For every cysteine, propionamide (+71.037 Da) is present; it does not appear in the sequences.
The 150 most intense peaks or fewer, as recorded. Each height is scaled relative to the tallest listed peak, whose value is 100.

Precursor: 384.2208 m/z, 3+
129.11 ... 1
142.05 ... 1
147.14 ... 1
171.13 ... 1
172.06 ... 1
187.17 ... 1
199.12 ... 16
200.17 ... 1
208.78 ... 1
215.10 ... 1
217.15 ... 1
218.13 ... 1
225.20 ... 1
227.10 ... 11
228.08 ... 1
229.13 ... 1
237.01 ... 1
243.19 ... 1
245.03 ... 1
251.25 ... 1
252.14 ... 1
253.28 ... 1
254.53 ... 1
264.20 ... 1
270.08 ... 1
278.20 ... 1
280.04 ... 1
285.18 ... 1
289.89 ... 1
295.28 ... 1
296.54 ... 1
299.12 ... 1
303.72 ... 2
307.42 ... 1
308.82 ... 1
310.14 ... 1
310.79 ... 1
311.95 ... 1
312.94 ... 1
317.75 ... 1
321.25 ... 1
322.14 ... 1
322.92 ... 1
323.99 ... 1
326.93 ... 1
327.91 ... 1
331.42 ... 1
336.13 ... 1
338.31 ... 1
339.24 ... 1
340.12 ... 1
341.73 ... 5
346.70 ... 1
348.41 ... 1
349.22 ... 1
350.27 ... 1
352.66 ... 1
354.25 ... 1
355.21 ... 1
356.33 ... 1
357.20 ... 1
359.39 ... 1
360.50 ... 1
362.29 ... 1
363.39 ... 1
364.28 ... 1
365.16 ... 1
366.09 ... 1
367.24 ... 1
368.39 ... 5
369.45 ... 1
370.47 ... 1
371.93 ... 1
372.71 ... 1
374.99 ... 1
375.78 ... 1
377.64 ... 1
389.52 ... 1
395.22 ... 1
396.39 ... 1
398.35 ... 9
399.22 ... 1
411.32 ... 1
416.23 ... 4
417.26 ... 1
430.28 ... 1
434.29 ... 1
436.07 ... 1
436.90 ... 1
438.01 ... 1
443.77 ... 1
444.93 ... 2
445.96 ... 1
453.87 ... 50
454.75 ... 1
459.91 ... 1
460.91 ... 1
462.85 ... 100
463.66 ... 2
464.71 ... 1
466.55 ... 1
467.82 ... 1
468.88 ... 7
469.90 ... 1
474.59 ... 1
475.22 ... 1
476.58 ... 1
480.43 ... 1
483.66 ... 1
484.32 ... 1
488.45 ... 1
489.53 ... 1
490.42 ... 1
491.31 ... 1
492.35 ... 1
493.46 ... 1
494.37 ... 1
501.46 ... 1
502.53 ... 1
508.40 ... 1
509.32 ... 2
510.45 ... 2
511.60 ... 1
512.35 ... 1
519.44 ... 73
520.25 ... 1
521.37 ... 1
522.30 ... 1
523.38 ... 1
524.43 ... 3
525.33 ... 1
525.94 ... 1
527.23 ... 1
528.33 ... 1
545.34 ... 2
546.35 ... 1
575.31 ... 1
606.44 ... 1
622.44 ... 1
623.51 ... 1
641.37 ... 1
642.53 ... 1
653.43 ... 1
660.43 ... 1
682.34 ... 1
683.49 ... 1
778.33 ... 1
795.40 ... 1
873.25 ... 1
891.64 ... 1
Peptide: LLELHEPTAK
Probability correct: 0.99
Mods: none; Chemical formula: C52H87N13O16; Calculated mass: 1149.6394 Da; Measured neutral mass: 1149.641 Da; Stretches of unproven order: P7-K10
Ions assigned:
416.23: y4
545.34: y5
341.73: y6^2+
398.35: y7^2+
462.85: y8^2+
519.44: y9^2+
227.10: b2
368.39: b6^2+
453.87: y8-18^2+
510.45: y9-18^2+
199.12: a2
417.26: y4 M+1
546.35: y5 M+1

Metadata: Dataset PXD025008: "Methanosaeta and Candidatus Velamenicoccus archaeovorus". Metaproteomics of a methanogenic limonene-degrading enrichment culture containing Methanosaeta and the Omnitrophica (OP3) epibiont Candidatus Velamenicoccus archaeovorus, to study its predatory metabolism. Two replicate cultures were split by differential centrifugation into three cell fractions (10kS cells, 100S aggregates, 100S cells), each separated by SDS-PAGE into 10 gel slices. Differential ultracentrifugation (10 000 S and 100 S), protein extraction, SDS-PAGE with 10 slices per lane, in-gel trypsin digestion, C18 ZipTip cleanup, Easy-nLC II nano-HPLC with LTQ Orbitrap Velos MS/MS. Sample conditions: run type: fraction series; organism: Methanosaeta and Candidatus Velamenicoccus archaeovorus (enrichment culture); material: cells; medium: methanogenic medium with limonene as carbon source; extract: 10 000 S pellet (10kS cells); fraction: gel slice 10. Protease: trypsin. MS2 spectra: CID, acquired on LTQ Orbitrap Velos. Expect fragment mass errors of up to 0.5 m/z.